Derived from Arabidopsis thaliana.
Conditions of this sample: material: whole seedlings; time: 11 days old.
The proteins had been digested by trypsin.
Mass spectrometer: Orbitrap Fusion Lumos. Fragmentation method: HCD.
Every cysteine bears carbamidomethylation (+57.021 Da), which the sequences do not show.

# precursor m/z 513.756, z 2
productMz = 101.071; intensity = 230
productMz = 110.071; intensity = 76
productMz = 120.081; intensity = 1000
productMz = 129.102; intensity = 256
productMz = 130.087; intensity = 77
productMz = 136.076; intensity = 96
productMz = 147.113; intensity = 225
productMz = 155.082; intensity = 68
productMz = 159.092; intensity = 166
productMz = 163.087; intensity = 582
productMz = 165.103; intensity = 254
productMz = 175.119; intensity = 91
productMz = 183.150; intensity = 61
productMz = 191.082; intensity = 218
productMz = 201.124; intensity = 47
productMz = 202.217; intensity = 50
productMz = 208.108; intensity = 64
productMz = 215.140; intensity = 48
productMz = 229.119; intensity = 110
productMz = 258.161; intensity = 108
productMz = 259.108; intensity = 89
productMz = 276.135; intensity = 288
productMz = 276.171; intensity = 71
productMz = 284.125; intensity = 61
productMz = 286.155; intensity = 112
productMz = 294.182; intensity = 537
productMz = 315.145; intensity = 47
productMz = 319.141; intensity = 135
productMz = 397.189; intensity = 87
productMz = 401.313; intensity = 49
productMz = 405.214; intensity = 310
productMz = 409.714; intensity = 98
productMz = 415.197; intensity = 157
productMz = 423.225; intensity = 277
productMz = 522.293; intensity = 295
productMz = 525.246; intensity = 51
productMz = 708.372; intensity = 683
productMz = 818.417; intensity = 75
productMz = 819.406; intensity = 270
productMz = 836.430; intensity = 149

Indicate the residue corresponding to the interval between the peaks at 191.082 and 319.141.
Gap: 128.059 | Match: glutamine (Q) | Residue mass: 128.059

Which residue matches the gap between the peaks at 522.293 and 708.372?
A residue mass of 186.079, that of tryptophan (W), matches the observed gap of 186.079.

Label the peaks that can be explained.
120.081,immonium F
708.372,y5
163.087,a1
294.182,y2
405.214,y3-H2O
522.293,y4
423.225,y3
819.406,y6-NH3
129.102,y1-H2O
101.071,immonium Q
147.113,y1
191.082,b1
159.092,immonium W
415.197,int. WVE
836.430,y6
319.141,b2
286.155,int. WV
229.119,int. VE
258.161,int. WV-CO
409.714,y6-H2O++
397.189,int. WVE-H2O
130.087,y1-NH3
818.417,y6-H2O
276.171,y2-H2O
201.124,int. VE-CO
315.145,int. QW

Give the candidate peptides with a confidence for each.
[Carbamyl]-FQWVEFK
Certainty: 90%
Other possibilities: none